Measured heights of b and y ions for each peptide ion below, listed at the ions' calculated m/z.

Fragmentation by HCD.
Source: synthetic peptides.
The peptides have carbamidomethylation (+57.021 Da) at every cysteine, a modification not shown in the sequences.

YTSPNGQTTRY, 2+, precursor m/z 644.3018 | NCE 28
182.081, 22 (y1)
265.118, 25 (b2)
338.182, 4 (y2)
352.150, 4 (b3)
420.204, 2 (y7²⁺)
439.230, 6 (y3)
468.730, 100 (y8²⁺)
512.246, 95 (y9²⁺)
540.278, 17 (y4)
553.765, 7 (b10²⁺)
562.770, 4 (y10²⁺)
668.336, 6 (y5)
725.358, 24 (y6)
748.326, 1 (b7)
839.401, 16 (y7)
849.374, 1 (b8)
936.453, 75 (y8)
1023.485, 56 (y9)
1124.533, 9 (y10)

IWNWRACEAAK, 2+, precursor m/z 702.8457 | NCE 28
147.113, 80 (y1)
218.150, 40 (y2)
289.187, 40 (y3)
300.171, 40 (b2)
553.264, 20 (y9²⁺)
646.304, 100 (y10²⁺)
1105.521, 80 (y9)
1116.504, 60 (b8)
1187.542, 60 (b9)
1258.579, 100 (b10)

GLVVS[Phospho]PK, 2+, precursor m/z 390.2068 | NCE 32
147.113, 42 (y1)
171.113, 57 (b2)
244.166, 100 (y2)
270.181, 9 (b3)
305.154, 6 (y5²⁺)
361.696, 5 (y6²⁺)
411.164, 20 (y3)
510.232, 24 (y4)
609.301, 43 (y5)